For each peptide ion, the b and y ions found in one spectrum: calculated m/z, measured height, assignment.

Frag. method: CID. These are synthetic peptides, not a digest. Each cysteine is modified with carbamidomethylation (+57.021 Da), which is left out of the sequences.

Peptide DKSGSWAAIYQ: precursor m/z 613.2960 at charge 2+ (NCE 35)
244.129 -- 300 [b2]
310.140 -- 6899 [y2]
331.161 -- 100 [b3]
388.183 -- 100 [b4]
423.224 -- 1200 [y3]
458.730 -- 200 [b9^2+]
475.215 -- 500 [b5]
494.261 -- 2100 [y4]
540.261 -- 500 [b10^2+]
555.783 -- 400 [y10^2+]
565.298 -- 1801 [y5]
661.294 -- 1600 [b6]
732.331 -- 2800 [b7]
751.377 -- 700 [y6]
803.368 -- 2700 [b8]
838.409 -- 200 [y7]
895.431 -- 200 [y8]
916.452 -- 10000 [b9]
982.463 -- 1200 [y9]
1079.516 -- 4900 [b10]

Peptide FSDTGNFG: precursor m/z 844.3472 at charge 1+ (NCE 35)
337.151 -- 100 [y3]
350.135 -- 200 [b3]
394.172 -- 100 [y4]
451.182 -- 700 [b4]
495.220 -- 900 [y5]
508.204 -- 600 [b5]
610.247 -- 800 [y6]
622.247 -- 3401 [b6]
697.279 -- 200 [y7]
769.315 -- 10000 [b7]

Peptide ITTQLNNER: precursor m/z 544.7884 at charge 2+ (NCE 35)
175.119 -- 667 [y1]
215.139 -- 1777 [b2]
304.162 -- 1111 [y2]
316.187 -- 111 [b3]
387.199 -- 444 [y6^2+]
418.204 -- 1222 [y3]
437.723 -- 10000 [y7^2+]
444.245 -- 1444 [b4]
488.246 -- 1777 [y8^2+]
532.247 -- 3999 [y4]
557.329 -- 1222 [b5]
645.331 -- 7334 [y5]
671.372 -- 555 [b6]
773.390 -- 2778 [y6]
785.415 -- 444 [b7]
874.438 -- 7109 [y7]
914.458 -- 444 [b8]
975.485 -- 889 [y8]

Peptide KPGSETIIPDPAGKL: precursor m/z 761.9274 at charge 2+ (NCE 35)
226.155 -- 200 [b2]
260.197 -- 200 [y2]
317.218 -- 400 [y3]
388.255 -- 100 [y4]
485.308 -- 7202 [y5]
499.251 -- 200 [b5]
600.299 -- 300 [b6]
632.333 -- 100 [b13^2+]
696.380 -- 900 [b14^2+]
697.388 -- 3301 [y7]
713.383 -- 1300 [b7]
810.472 -- 1000 [y8]
826.467 -- 4099 [b8]
923.556 -- 300 [y9]
1024.604 -- 300 [y10]
1038.547 -- 10000 [b10]
1135.599 -- 100 [b11]
1206.636 -- 1100 [b12]
1240.678 -- 100 [y12]
1263.658 -- 1100 [b13]
1297.700 -- 600 [y13]
1394.753 -- 200 [y14]

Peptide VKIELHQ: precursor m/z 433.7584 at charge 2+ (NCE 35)
147.076 -- 800 [y1]
228.171 -- 2300 [b2]
284.135 -- 800 [y2]
341.255 -- 800 [b3]
360.724 -- 400 [b6^2+]
384.224 -- 3401 [y6^2+]
397.219 -- 1300 [y3]
470.297 -- 400 [b4]
526.262 -- 1500 [y4]
583.381 -- 300 [b5]
639.346 -- 10000 [y5]
720.440 -- 2100 [b6]
767.441 -- 200 [y6]

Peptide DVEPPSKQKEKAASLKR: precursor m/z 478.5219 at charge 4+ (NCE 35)
215.103 -- 700 [b2]
344.145 -- 200 [b3]
416.298 -- 200 [y3]
441.198 -- 100 [b4]
451.775 -- 200 [y8^2+]
458.612 -- 200 [y12^3+]
490.963 -- 600 [y13^3+]
523.314 -- 10000 [y14^3+]
566.328 -- 2900 [y15^3+]
735.941 -- 300 [y13^2+]

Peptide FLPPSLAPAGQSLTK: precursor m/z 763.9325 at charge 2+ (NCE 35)
633.856 -- 10000 [y13^2+]
655.381 -- 100 [b6]
726.419 -- 200 [b7]
801.446 -- 300 [y8]
872.484 -- 200 [y9]
1169.652 -- 200 [y12]
1266.705 -- 200 [y13]